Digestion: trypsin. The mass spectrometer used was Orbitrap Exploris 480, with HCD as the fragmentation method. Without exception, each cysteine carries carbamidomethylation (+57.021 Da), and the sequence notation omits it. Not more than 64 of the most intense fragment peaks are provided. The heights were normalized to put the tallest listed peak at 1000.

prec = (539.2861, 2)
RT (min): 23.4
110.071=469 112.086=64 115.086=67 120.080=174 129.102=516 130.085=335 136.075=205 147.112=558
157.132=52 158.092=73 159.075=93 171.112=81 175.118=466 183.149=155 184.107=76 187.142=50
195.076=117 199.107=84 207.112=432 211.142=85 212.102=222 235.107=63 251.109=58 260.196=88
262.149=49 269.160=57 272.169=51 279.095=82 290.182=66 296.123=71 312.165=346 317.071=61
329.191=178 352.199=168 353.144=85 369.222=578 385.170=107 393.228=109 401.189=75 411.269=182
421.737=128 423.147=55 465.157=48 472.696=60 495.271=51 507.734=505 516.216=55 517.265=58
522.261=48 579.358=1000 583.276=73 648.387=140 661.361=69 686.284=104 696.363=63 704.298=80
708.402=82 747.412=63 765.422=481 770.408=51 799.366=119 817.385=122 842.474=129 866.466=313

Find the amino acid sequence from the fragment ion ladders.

Precursor at m/z 539.2861 and 2+, hence neutral mass 1076.558 Da.

The y ions, taken from the C-terminus, build up from water plus a proton (19.018):
y1 175.118: +156.100 = R
y2 272.169: +97.051 = P
y3 369.222: +97.053 = P
y5 579.358: +210.136 = a gap that could be L/I + P
y6 708.402: +129.044 = E
y7 765.422: +57.020 = G
y8 866.466: +101.044 = T
MH+ minus the last y ion: 211.10 = a gap that could be N + P

The steps fix {211.10}TGE{210.136}PPR, where a mass stands for residues that they leave open.

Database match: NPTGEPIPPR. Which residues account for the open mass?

211.10: NP, 211.096 by calculation
210.136: PI, 210.137 by calculation
Total: 1076.561 Da calculated, 1076.558 Da from the precursor.

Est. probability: 99%
Assigned peaks: 579.358: y5 | 369.222: y3 | 765.422: y7 | 175.118: y1 | 866.466: y8 | 212.102: b2 | 352.199: y3-NH3 | 195.076: b2-NH3 | 385.170: internal-PTGE | 353.144: b4-NH3 | 708.402: y6 | 184.107: a2 | 158.092: y1-NH3 | 296.123: b3-NH3 | 290.182: y5 2+ | 112.086: Imm-R-NH3 | 747.412: y7-H2O | 272.169: y2